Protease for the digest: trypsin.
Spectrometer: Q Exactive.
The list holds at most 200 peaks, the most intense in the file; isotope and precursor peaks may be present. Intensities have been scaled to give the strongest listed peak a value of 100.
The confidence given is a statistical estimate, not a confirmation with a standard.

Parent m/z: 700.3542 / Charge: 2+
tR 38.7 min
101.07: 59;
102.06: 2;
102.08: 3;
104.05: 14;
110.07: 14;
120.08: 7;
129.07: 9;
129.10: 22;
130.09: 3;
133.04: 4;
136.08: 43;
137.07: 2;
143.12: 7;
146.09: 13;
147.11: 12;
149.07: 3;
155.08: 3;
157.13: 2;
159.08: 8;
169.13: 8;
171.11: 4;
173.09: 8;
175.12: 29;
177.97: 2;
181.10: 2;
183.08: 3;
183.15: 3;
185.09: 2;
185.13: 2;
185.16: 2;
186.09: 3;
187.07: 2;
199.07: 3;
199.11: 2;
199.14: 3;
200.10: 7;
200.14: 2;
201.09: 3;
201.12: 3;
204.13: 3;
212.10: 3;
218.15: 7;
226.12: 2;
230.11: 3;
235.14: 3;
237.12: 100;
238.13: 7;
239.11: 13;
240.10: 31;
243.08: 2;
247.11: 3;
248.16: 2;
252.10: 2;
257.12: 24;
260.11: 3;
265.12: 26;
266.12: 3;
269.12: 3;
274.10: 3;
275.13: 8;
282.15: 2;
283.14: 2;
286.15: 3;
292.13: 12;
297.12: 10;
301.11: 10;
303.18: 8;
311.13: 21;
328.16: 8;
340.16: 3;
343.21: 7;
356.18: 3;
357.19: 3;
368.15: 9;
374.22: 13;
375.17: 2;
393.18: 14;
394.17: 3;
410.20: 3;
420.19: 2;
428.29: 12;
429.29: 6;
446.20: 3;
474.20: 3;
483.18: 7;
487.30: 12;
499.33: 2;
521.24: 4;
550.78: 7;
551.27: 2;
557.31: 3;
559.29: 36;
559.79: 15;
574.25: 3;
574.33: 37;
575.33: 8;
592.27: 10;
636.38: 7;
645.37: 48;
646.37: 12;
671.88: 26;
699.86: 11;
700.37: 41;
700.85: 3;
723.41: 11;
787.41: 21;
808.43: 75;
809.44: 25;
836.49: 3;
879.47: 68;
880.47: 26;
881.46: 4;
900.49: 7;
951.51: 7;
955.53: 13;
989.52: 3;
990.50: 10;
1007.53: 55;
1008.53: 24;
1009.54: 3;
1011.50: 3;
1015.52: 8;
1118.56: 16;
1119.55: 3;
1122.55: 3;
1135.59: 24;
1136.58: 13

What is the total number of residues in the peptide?
A total of 12 residues.

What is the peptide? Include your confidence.
TYQQAYASLAQR
Confidence: firm, 99%
Not ruled out: none

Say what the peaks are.
Imm-Q = 101.07, Imm-Q M+1 = 102.08, Imm-Y = 136.08, internal-LA-CO = 157.13, internal-AS = 159.08, y1 = 175.12, internal-LA = 185.13, internal-QA = 200.10, internal-SL = 201.12, a2 = 237.12, a2 M+1 = 238.13, b2-H2O = 247.11, internal-QQ = 257.12, b2 = 265.12, b2 M+1 = 266.12, y2-NH3 = 286.15, internal-YQ = 292.13, y2 = 303.18, internal-QQA = 328.16, y3-NH3 = 357.19, y3 = 374.22, b3-H2O = 375.17, b3 = 393.18, internal-YQQ = 420.19, y4 = 487.30, b4 = 521.24, y5-NH3 = 557.31, y10-H2O++ = 559.29, y10-H2O++ M+1 = 559.79, y5 = 574.33, y5 M+1 = 575.33, b5 = 592.27, y6 = 645.37, y6 M+1 = 646.37, y7 = 808.43, y7 M+1 = 809.44, y8 = 879.47, y8 M+1 = 880.47, y8 M+2 = 881.46, y9-H2O = 989.52, y9-NH3 = 990.50, y9 = 1007.53, y9 M+1 = 1008.53, y9 M+2 = 1009.54, y10-NH3 = 1118.56, y10 = 1135.59

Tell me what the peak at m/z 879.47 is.
The ion y8 gives the peak at m/z 879.47; it corresponds to the last 8 residues (AYASLAQR), charge 1+.

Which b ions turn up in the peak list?
b2, b3, b4 and b5.

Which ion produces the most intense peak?
That's a2 at m/z 237.12, in other words the first 2 residues (TY), charge 1+, minus CO.